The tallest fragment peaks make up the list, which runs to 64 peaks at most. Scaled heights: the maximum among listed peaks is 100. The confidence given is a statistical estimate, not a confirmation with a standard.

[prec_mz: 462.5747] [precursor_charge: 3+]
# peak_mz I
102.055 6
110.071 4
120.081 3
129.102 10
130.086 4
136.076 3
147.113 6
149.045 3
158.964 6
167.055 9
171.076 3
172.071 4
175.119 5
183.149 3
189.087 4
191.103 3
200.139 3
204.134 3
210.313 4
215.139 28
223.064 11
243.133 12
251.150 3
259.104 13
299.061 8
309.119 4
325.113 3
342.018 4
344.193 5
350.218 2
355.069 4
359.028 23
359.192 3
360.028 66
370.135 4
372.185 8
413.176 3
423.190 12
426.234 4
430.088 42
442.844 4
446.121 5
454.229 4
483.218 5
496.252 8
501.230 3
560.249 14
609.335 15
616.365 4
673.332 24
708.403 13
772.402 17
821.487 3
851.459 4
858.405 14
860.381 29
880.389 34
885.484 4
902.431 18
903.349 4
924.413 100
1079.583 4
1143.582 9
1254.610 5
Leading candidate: IESGNLVLHM[Oxidation]EK
Probability: 99%
Mods: oxidation on M10 | Chemical formula: C59H100N16O20S | Calculated mass: 1384.7021 Da | Mass error: +0.2 ppm
Interpreted peaks: y1 147.113; y3 423.190; y4 560.249; y5 673.332; y6 772.402; y7 885.484; y10 1143.582; b2 243.133; b5 501.230; y1-H2O 129.102; y1-NH3 130.086; y3-CH4SO 359.192; y4-CH4SO 496.252; y5-CH4SO 609.335; y6-CH4SO 708.403; y7-CH4SO 821.487; y10-CH4SO 1079.583; y11-H2O 1254.610; b5-H2O 483.218; a2 215.139; int(SGN) 259.104; int(VLH) 350.218; int(SGNL) 372.185; imm(E) 102.055; imm(H) 110.071

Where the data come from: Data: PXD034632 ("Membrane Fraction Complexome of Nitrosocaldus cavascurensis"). Organism of origin: Candidatus Nitrosocaldus cavascurensis. Conditions of this sample: material: cell membrane fraction; medium: freshwater medium with 1 mM ammonium chloride and 1 mM pyruvate; setting: bioreactor batch culture at 68 °C, pH 7.0; extract: n-dodecyl-beta-D-maltoside solubilized membrane proteins, blue-native PAGE gel bands. The proteins underwent trypsin digestion. The mass spectrometer used for acquisition was Q Exactive HF. Peaks come from MaxQuant's processed lists, in which most multiply charged fragments are given as 1+.